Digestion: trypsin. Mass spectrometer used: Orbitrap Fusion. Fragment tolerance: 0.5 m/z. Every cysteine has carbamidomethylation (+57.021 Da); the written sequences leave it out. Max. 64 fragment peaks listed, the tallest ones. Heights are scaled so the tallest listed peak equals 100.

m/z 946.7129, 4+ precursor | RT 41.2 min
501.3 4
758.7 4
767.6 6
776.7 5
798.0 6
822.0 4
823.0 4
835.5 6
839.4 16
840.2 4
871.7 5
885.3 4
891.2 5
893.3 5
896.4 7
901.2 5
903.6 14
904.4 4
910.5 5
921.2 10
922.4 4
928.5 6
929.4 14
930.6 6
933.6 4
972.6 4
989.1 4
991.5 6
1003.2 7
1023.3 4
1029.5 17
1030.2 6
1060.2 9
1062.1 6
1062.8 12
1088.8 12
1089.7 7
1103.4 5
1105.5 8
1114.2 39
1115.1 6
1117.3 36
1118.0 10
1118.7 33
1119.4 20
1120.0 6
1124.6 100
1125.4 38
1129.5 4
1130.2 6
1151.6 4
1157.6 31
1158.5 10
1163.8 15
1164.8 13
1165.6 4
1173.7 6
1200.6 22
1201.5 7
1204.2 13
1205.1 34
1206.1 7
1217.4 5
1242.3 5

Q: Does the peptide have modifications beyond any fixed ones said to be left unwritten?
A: Yep: oxidation on M25.

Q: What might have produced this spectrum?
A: ANEVGEVDLEHASSLGGDYVGVHPM[Oxidation]GLFWSLKPEK
How sure: high, 95%
Alternatives: n/a

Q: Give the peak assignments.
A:
y4: 501.3
y16++: 921.2
y18++: 1060.2
y19++: 1088.8
y20++: 1117.3
y21++: 1173.7
y28+++: 1029.5
y30+++: 1105.5
y31+++: 1124.6
y32+++: 1157.6
y33+++: 1200.6
b18++: 891.2
b19++: 972.6

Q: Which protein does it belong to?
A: Bile acid-CoA:amino acid N-acyltransferase (BAAT, F7CVD9), residues 100 to 134.

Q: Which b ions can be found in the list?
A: b18 and b19.